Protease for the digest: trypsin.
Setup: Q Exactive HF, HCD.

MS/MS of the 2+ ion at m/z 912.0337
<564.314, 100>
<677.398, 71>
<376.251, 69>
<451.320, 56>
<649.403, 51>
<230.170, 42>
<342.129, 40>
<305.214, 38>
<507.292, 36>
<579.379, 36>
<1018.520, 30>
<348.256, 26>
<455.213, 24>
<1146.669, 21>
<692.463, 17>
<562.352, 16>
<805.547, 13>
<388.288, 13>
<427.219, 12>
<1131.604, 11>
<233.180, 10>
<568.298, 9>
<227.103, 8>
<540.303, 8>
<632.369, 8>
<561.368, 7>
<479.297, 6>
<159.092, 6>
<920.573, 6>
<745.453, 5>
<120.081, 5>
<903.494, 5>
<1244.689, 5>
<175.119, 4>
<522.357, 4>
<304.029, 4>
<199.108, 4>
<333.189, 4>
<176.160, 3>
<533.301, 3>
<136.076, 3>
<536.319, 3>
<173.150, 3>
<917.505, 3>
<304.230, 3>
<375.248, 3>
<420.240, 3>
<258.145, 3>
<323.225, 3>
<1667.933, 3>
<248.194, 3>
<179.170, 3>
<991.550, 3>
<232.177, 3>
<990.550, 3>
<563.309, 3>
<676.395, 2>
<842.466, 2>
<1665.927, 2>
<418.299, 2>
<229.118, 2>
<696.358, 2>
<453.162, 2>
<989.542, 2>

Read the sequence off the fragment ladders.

In neutral form, the 2+ precursor at m/z 912.0337 has a mass of 1822.053 Da.

y ladder (C-terminus first), start = water + proton (19.018):
y1 451.320: +432.302 = K(+304.21)
y2 579.379: +128.059 = Q
y3 692.463: +113.084 = L/I
y4 805.547: +113.084 = L/I
y5 920.573: +115.026 = D
y7 1146.669: +226.096 = a mass that would fit E + P
From the last y ion to the whole peptide (MH+): 676.39 = an open gap

b ladder as read from the N-terminus, with a proton (1.007) as the base:
b1 376.251: +375.244 = A with the terminal +304.21
b2 507.292: +131.041 = M
b3 564.314: +57.022 = G
b4 677.398: +113.084 = L/I
b6 903.494: +226.096 = a mass that would fit E + P
b7 1018.520: +115.026 = D
b8 1131.604: +113.084 = L/I
b9 1244.689: +113.085 = L/I
Gap between the last b ion and the whole peptide (MH+, less water): 560.36 = a mass that would fit K(+304.21) + Q

Together the steps give [+304.2071]-AMGL<gap 226.096>DLLQK[+304.2071], with each open stretch written as its mass. Leu and Ile weigh the same, so both are written L.

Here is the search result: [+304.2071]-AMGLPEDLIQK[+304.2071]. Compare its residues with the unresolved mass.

Gap 226.096 -> PE (226.095)
Total: 1822.052 Da calculated, 1822.053 Da from the precursor.

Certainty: 0.99
Peak annotations: 451.320 = y1, 579.379 = y2, 692.463 = y3, 805.547 = y4, 920.573 = y5, 1146.669 = y7, 376.251 = b1, 507.292 = b2, 564.314 = b3, 677.398 = b4, 903.494 = b6, 1018.520 = b7, 1131.604 = b8, 1244.689 = b9, 561.368 = y2-H2O, 562.352 = y2-NH3, 348.256 = a1, 479.297 = a2, 536.319 = a3, 649.403 = a4, 199.108 = int PE-CO, 227.103 = int PE, 229.118 = int DL, 342.129 = int PED, 455.213 = int LPED, 568.298 = int PEDLI, 696.358 = int PEDLIQ, 305.214 = intact tag